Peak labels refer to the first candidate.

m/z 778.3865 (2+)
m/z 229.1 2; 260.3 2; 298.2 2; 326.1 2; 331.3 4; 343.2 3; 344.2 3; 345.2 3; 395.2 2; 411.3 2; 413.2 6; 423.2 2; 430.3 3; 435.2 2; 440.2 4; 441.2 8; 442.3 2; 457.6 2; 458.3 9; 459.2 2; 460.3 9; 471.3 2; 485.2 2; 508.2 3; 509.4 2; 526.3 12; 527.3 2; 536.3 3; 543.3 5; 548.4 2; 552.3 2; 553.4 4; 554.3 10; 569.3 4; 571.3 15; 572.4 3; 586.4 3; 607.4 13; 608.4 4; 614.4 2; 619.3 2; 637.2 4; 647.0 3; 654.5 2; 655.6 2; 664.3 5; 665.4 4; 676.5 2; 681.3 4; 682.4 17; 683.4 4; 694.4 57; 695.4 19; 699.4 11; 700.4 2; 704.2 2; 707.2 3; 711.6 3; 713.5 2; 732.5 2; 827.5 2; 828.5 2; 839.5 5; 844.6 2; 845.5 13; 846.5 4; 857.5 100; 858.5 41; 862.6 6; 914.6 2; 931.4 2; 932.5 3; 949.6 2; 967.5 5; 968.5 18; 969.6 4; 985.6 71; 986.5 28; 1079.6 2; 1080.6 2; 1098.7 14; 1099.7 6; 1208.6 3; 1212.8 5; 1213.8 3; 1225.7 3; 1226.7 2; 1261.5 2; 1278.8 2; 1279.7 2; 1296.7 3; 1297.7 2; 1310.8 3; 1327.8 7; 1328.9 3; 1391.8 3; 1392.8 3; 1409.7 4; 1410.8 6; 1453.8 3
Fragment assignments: 260.3 -> y(2), 331.3 -> y(3), 344.2 -> b(3), 430.3 -> a(4), 440.2 -> b(4)-H2O, 441.2 -> b(4)-NH3, 458.3 -> b(4), 459.2 -> b(4) isotope, 460.3 -> y(4), 543.3 -> a(5), 553.4 -> b(5)-H2O, 554.3 -> b(5)-NH3, 571.3 -> b(5), 572.4 -> b(5) isotope, 607.4 -> y(5), 608.4 -> y(5) isotope, 681.3 -> b(6)-H2O, 682.4 -> b(6)-NH3, 683.4 -> b(6)-NH3 isotope, 694.4 -> y(6), 695.4 -> y(6) isotope, 699.4 -> b(6), 700.4 -> b(6) isotope, 839.5 -> y(7)-H2O, 844.6 -> b(7)-H2O, 845.5 -> b(7)-NH3, 846.5 -> b(7)-NH3 isotope, 857.5 -> y(7), 858.5 -> y(7) isotope, 862.6 -> b(7), 932.5 -> b(8)-NH3, 967.5 -> y(8)-H2O, 968.5 -> y(8)-NH3, 969.6 -> y(8)-NH3 isotope, 985.6 -> y(8), 986.5 -> y(8) isotope, 1098.7 -> y(9), 1099.7 -> y(9) isotope, 1208.6 -> b(10)-NH3, 1212.8 -> y(10), 1213.8 -> y(10) isotope, 1225.7 -> b(10), 1226.7 -> b(10) isotope, 1296.7 -> b(11), 1297.7 -> b(11) isotope, 1310.8 -> y(11)-NH3, 1327.8 -> y(11), 1328.9 -> y(11) isotope, 1391.8 -> b(12)-H2O, 1409.7 -> b(12)
Peptide: LDDNLQYSFEAIK, 99%
Modifications: none; Chemical formula: C70H106N16O24; Calculated monoisotopic mass: 1554.7566 Da; Precursor mass error: +1.2 ppm; Bond coverage: 11 of 12; Protein's organism: Mesomycoplasma hyopneumoniae

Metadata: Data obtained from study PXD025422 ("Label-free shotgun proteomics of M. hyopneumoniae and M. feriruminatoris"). The study's record names Mesomycoplasma hyopneumoniae 232 and Mycoplasma feriruminatoris. Sample conditions: strain: 232; material: cells; medium: Hayflick medium without glucose with 0.5% sodium pyruvate; time: 48 h growth. Protease: trypsin. Data were collected with CID fragmentation on LTQ Orbitrap Velos. Expect fragment mass errors of up to 0.5 m/z.